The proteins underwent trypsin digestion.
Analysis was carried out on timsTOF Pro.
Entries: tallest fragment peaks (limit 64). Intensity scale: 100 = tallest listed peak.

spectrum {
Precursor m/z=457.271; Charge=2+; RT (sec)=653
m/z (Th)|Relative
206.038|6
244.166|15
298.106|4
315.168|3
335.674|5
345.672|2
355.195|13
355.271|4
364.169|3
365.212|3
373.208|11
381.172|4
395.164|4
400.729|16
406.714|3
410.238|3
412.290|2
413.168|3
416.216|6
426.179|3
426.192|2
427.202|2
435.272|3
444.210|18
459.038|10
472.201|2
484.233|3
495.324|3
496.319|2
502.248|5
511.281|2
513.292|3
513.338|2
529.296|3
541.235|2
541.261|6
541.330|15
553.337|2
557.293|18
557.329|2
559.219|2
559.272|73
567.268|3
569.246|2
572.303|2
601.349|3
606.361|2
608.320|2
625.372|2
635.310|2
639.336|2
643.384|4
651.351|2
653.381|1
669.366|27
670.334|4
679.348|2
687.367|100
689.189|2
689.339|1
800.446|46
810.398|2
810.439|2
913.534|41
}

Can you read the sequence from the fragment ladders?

At charge 2+, a precursor m/z of 457.271 gives a neutral mass of 912.527 Da.

y ions, from the C-terminus, starting at water plus a proton (19.018):
y2 244.166: +225.148 = a gap that fits K + P (order open)
y3 373.208: +129.042 = E
y4 502.248: +129.040 = E
y5 559.272: +57.024 = G
y6 687.367: +128.095 = K
y7 800.446: +113.079 = L/I
From the last y ion to the whole peptide (MH+): 113.09 = L/I

b series (read from the N-terminus; start 1.007, a proton):
b 355.271: +354.264 = unidentified residues
b 412.290: +57.019 = G
b 541.330: +129.040 = E
Delta mass, final b ion to full peptide (MH+ minus water): 354.19 = unidentified residues

These singly charged ions give only part of the sequence: LLKGEE[gap 225.148]. Mass does not tell L from I, so L stands for either.

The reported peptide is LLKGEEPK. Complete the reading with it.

225.148 = PK (calculated 225.148)
Total: 912.528 Da calculated, 912.527 Da from the precursor.

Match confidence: 99%
Peak identities:
244.166 y2
315.168 internal KGE
335.674 y6-NH3++
355.195 y3-H2O
355.271 b3
373.208 y3
400.729 y7++
412.290 b4
413.168 internal GEEP
444.210 internal KGEE
484.233 y4-H2O
502.248 y4
513.338 a5
541.261 y5-H2O
541.330 b5
559.272 y5
670.334 y6-NH3
687.367 y6
800.446 y7
913.534 parent